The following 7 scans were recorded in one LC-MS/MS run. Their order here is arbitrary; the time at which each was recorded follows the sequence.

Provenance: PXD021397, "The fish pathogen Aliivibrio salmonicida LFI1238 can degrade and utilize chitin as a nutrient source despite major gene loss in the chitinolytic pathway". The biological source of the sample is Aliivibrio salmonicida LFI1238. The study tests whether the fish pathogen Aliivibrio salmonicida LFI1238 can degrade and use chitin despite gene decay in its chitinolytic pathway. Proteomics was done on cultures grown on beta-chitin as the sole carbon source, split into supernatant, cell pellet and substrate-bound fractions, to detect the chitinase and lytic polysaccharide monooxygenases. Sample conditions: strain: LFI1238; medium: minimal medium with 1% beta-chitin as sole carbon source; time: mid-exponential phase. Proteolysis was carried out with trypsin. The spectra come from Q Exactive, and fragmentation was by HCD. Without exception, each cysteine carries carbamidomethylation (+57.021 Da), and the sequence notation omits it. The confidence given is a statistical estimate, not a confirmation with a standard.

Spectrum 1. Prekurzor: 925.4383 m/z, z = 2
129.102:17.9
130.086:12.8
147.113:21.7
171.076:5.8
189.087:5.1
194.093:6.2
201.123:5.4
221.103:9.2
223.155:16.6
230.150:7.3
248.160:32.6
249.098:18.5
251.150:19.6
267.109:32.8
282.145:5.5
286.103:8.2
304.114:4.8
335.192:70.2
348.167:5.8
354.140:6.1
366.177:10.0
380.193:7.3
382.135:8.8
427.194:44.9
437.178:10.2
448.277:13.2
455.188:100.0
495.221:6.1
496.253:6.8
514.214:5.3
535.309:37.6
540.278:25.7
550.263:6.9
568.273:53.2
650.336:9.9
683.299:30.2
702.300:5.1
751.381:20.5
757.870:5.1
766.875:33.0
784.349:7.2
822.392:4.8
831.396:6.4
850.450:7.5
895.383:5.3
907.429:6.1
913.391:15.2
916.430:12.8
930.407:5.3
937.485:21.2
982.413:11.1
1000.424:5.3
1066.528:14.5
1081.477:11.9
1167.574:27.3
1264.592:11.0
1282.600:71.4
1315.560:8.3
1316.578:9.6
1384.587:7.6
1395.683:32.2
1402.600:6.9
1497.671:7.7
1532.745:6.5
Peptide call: TSEHIDTESVTDSISTK
Confidence in the match: 99%
Other contenders: none
Fragment ions: 129.10: y1-H2O | 130.09: y1-NH3 | 147.11: y1 | 171.08: b2-H2O | 189.09: b2 | 201.12: VT internal | 223.16: HI-CO internal | 230.15: y2-H2O | 248.16: y2 | 249.10: EH-H2O internal | 251.15: HI internal | 267.11: EH internal | 286.10: TDS-H2O internal | 304.11: TDS internal | 335.19: y3 | 354.14: SEH internal | 366.18: HID internal | 380.19: EHI internal | 427.19: a4 | 437.18: b4-H2O | 448.28: y4 | 455.19: b4 | 495.22: EHID internal | 535.31: y5 | 540.28: a5 | 550.26: b5-H2O | 568.27: b5 | 650.34: y6 | 683.30: b6 | 751.38: y7 | 757.87: y14-H2O++ | 766.88: y14++ | 784.35: b7 | 822.39: y15-H2O++ | 831.40: y15++ | 850.45: y8 | 895.38: b8-H2O | 913.39: b8 | 916.43: p-H2O++ | 937.49: y9 | 982.41: b9-H2O | 1000.42: b9 | 1066.53: y10 | 1081.48: b10-H2O | 1167.57: y11 | 1264.59: y12-H2O | 1282.60: y12 | 1315.56: b12 | 1384.59: b13-H2O | 1395.68: y13 | 1402.60: b13 | 1497.67: b14-H2O | 1532.75: y14
RT (min): 20.5

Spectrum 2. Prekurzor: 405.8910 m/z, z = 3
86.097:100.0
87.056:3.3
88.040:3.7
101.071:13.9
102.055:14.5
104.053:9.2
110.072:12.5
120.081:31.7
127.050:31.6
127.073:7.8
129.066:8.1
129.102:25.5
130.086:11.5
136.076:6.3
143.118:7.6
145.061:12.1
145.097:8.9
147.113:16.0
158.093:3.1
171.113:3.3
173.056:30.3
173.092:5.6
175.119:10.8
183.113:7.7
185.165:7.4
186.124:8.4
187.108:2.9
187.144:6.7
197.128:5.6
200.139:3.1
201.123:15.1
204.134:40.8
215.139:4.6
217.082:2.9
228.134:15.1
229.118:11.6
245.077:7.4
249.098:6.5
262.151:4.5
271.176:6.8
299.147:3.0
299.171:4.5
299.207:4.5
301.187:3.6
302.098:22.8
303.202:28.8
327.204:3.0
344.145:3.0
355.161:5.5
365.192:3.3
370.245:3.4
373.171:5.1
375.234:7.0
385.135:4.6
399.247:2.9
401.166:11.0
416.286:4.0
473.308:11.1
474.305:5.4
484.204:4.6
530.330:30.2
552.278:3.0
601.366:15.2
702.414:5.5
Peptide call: GDEVLTAGGLVGK
Confidence in the match: 99%
Other contenders: none
Fragment ions: 86.10: immonium L/I | 88.04: immonium D | 101.07: AG-CO internal | 102.06: immonium E | 129.07: AG internal | 129.10: y1-H2O | 130.09: y1-NH3 | 143.12: GL-CO internal | 145.06: a2 | 145.10: TA-CO internal | 147.11: y1 | 171.11: GL internal | 173.06: b2 | 173.09: TA internal | 186.12: y2-H2O | 187.11: y2-NH3 | 187.14: LT-CO internal | 197.13: LT-H2O internal | 201.12: EV-CO internal | 204.13: y2 | 215.14: LT internal | 217.08: DE-CO internal | 228.13: GGL internal | 229.12: EV internal | 245.08: DE internal | 299.17: AGGL internal | 301.19: y7++ | 302.10: b3 | 303.20: y3 | 327.20: GGLV internal | 344.15: DEV internal | 373.17: a4 | 399.25: y9-H2O++ | 401.17: b4 | 416.29: y4 | 473.31: y5 | 530.33: y6 | 601.37: y7 | 702.41: y8
RT (min): 29.5

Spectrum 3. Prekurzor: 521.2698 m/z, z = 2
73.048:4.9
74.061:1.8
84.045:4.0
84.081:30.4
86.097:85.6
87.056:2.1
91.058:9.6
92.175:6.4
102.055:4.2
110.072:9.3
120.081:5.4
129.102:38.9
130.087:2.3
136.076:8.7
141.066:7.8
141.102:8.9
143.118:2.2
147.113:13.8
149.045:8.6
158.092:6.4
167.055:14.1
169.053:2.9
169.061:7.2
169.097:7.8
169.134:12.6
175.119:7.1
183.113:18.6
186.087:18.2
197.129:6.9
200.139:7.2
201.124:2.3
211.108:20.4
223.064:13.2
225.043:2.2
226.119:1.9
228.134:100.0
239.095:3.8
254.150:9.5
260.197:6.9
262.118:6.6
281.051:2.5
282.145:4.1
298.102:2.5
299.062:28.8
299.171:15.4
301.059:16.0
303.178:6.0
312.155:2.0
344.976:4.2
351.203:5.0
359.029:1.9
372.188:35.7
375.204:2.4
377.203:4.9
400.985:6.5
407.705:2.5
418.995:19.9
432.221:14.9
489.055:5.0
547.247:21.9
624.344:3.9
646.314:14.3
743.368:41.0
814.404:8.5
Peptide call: LNAPVDEAGR
Confidence in the match: 99%
Other contenders: none
Fragment ions: 84.05: immonium E-H2O | 86.10: immonium L/I | 87.06: immonium N | 102.06: immonium E | 141.10: AP-CO internal | 158.09: y1-NH3 | 169.10: AP internal | 169.13: PV-CO internal | 175.12: y1 | 186.09: NA internal | 197.13: PV internal | 200.14: a2 | 211.11: b2-NH3 | 228.13: b2 | 282.15: b3-NH3 | 299.17: b3 | 303.18: y3 | 312.16: PVD internal | 372.19: y7++ | 407.71: y8++ | 432.22: y4 | 547.25: y5 | 646.31: y6 | 743.37: y7 | 814.40: y8
RT (min): 15.5

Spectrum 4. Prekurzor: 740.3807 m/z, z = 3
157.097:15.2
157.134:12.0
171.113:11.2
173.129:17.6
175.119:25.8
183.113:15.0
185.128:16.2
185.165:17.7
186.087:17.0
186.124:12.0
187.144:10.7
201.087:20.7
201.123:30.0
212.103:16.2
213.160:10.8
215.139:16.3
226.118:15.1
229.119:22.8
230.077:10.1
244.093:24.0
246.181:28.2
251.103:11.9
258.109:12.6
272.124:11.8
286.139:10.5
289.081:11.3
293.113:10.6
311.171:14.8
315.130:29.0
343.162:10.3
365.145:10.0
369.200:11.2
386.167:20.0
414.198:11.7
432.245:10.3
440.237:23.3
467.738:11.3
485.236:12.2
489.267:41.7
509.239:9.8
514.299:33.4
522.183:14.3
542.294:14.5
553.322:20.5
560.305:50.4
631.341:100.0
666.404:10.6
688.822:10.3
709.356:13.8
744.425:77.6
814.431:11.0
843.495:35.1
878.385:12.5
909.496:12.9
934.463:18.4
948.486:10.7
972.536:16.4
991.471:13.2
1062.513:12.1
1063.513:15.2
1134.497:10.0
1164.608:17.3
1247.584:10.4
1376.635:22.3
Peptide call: GGDYEIKDIAGGAEVIAAGGEVK
Confidence in the match: 99%
Other contenders: none
Fragment ions: 186.09: AGG internal | 230.08: b3 | 244.09: GGE internal | 246.18: y2 | 258.11: GAE internal | 286.14: GEV internal | 315.13: GGAE internal | 343.16: GGEV internal | 432.25: y4 | 489.27: y5 | 522.18: b5 | 542.29: y6-H2O | 560.31: y6 | 631.34: y7 | 688.82: b14++ | 744.43: y8 | 843.50: y9 | 878.39: b8 | 972.54: y10 | 991.47: b9 | 1062.51: b10 | 1063.51: b10 M+1 | 1247.58: b13 | 1376.64: b14
RT (min): 38.7

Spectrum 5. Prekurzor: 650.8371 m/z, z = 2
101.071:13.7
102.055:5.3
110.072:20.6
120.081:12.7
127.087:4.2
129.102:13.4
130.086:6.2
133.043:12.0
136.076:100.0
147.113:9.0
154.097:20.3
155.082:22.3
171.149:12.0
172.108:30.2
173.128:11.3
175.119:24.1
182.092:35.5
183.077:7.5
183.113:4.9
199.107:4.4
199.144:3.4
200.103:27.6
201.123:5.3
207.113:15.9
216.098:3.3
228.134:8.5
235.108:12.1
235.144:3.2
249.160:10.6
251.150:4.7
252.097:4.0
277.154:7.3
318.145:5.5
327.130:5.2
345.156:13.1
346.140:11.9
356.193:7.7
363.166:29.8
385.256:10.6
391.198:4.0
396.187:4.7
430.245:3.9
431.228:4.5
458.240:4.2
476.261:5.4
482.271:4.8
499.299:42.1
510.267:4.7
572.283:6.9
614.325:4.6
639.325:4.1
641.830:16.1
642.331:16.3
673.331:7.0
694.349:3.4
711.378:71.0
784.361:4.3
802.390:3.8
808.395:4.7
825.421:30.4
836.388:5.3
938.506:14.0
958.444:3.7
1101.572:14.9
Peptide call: QAYLNPDNPLR
Confidence in the match: 99%
Other contenders: none
Fragment ions: 101.07: a1 | 136.08: immonium Y | 172.11: a2 | 175.12: y1 | 182.09: b2-H2O | 183.08: b2-NH3 | 200.10: b2 | 207.11: AY-CO internal | 228.13: LN internal | 235.11: AY internal | 249.16: YL-CO internal | 277.15: YL internal | 327.13: NPD internal | 345.16: b3-H2O | 346.14: b3-NH3 | 356.19: y6++ | 363.17: b3 | 385.26: y3 | 391.20: YLN internal | 458.24: b4-H2O | 482.27: y4-NH3 | 499.30: y4 | 572.28: b5-H2O | 614.33: y5 | 641.83: p-H2O++ | 642.33: p-H2O++ M+1 | 694.35: y6-NH3 | 711.38: y6 | 784.36: b7-H2O | 808.40: y7-NH3 | 825.42: y7 | 938.51: y8 | 1101.57: y9
RT (min): 26.0

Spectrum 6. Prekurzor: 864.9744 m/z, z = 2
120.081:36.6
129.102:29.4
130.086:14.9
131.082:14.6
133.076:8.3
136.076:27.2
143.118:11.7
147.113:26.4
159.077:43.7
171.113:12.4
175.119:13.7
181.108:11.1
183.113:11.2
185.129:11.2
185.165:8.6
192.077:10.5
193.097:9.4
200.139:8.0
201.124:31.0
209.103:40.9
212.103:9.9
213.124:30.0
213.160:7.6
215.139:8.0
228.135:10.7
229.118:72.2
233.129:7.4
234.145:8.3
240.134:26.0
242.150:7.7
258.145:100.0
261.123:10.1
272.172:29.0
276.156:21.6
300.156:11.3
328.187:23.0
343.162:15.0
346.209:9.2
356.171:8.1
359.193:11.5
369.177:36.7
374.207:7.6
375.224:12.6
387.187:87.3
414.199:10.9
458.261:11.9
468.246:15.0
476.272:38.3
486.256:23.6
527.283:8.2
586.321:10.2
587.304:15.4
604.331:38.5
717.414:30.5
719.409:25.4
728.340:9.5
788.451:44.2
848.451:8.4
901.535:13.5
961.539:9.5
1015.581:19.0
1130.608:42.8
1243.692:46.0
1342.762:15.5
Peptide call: SAVEVLDNLAIQTVEK
Confidence in the match: 99%
Other contenders: none
Fragment ions: 129.10: y1-H2O | 130.09: y1-NH3 | 131.08: a2 | 143.12: AV-CO internal | 147.11: y1 | 159.08: b2 | 171.11: AV internal | 183.11: TV-H2O internal | 185.13: LA internal | 185.17: VL-CO internal | 200.14: NL-CO internal | 201.12: TV internal | 213.16: VL internal | 228.14: NL internal | 229.12: VE internal | 240.13: b3-H2O | 242.15: IQ internal | 258.15: b3 | 276.16: y2 | 300.16: AVE internal | 328.19: VEV internal | 343.16: LDN internal | 359.19: a4 | 369.18: b4-H2O | 375.22: y3 | 387.19: b4 | 414.20: DNLA internal | 458.26: y4-H2O | 468.25: b5-H2O | 476.27: y4 | 486.26: b5 | 586.32: y5-H2O | 587.30: y5-NH3 | 604.33: y5 | 717.41: y6 | 788.45: y7 | 901.54: y8 | 1015.58: y9 | 1130.61: y10 | 1243.69: y11 | 1342.76: y12
RT (min): 50.2

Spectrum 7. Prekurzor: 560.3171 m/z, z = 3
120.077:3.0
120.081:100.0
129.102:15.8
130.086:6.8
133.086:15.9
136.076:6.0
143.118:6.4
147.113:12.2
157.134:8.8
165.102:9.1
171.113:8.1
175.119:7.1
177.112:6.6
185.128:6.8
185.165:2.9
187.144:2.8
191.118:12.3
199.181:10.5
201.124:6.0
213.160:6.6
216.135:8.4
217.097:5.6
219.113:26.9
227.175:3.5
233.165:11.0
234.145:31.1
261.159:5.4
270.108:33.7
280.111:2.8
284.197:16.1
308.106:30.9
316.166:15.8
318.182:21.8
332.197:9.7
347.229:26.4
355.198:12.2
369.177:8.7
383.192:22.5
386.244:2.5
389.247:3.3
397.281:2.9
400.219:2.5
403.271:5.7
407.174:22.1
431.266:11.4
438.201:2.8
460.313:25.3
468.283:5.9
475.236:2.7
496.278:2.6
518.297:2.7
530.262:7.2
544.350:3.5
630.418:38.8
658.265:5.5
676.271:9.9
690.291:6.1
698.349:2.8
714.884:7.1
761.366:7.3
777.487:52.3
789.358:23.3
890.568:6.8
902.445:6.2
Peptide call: FCVPGDLLFAVLLSK
Confidence in the match: 90%
Other contenders: none
Fragment ions: 120.08: immonium F | 129.10: y1-H2O | 130.09: y1-NH3 | 143.12: AV-CO internal | 147.11: y1 | 171.11: AV internal | 185.17: VL-CO internal | 191.12: FA-CO internal | 199.18: LL-CO internal | 201.12: LS internal | 213.16: VL internal | 216.14: y2-H2O | 219.11: FA internal | 227.18: LL internal | 233.17: LF-CO internal | 234.15: y2 | 261.16: LF internal | 270.11: PGD internal | 280.11: a2 | 284.20: AVL internal | 308.11: b2 | 318.18: FAV internal | 332.20: LFA internal | 347.23: y3 | 369.18: VPGD internal | 383.19: PGDL internal | 389.25: y7++ | 397.28: AVLL internal | 407.17: b3 | 431.27: LFAV internal | 460.31: y4 | 496.28: PGDLL internal | 630.42: y6 | 658.27: b6-H2O | 676.27: b6 | 761.37: a7 | 777.49: y7 | 789.36: b7 | 890.57: y8 | 902.45: b8
RT (min): 73.3